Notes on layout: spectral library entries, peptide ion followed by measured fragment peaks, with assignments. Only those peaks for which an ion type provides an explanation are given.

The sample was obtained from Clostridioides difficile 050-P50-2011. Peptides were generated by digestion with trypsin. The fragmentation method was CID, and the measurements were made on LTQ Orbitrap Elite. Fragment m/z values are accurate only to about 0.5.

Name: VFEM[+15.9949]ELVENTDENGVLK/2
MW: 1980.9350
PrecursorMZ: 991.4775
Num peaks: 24
523.4 81 b4
530.4 89 y5
634.3 83 b5-H2O
659.6 135 y6
660.4 69 y6 isotope
747.3 365 b6-H2O
765.4 241 b6
766.4 76 b6 isotope
774.5 189 y7
836.5 64 a7
864.4 287 b7
865.4 103 b7 isotope
875.5 127 y8
1107.6 160 b9
1118.5 999 y10
1119.5 490 y10 isotope
1200.7 86 y11-NH3
1217.7 431 y11
1218.7 284 y11 isotope
1323.7 77 b11
1330.8 131 y12
1331.9 65 y12 isotope
1459.8 67 y13
1718.8 62 y15-NH3
Match probability: 99%